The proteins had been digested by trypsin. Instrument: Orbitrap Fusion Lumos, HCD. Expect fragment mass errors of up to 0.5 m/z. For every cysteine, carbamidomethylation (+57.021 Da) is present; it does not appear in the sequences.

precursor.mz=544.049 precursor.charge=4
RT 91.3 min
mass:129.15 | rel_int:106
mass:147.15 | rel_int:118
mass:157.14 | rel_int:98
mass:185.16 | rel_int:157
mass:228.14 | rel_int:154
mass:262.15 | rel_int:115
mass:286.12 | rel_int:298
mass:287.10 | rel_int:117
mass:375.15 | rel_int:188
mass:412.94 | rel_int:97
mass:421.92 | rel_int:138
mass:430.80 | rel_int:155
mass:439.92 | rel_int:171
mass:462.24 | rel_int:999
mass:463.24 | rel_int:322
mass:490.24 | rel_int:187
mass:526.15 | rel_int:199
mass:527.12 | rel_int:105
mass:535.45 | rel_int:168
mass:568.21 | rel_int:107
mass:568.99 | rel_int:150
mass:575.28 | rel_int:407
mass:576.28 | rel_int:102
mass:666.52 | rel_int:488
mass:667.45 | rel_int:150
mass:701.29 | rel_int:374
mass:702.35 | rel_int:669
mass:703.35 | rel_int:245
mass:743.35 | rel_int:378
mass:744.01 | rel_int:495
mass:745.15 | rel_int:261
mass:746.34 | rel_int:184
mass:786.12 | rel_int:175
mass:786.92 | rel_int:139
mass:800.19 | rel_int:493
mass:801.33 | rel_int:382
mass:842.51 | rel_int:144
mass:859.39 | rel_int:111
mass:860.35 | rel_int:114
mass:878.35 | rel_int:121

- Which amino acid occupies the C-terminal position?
  Arginine, i.e. R.

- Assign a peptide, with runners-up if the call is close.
  - GVDFAPKDHPAPVPGLLSLSR (0.99)

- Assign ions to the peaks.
  b2 or y1-H2O = 157.14, y2 = 262.15, y3 = 375.15, y8(2+) = 421.92, y4 = 462.24, y4 isotope = 463.24, b5 = 490.24, b11(2+) = 568.21, y5 = 575.28, y5 isotope = 576.28, b13(2+) = 666.52, b15(2+) = 743.35, b16(2+) = 800.19, y8 or y16(2+) = 842.51, y17(2+) = 878.35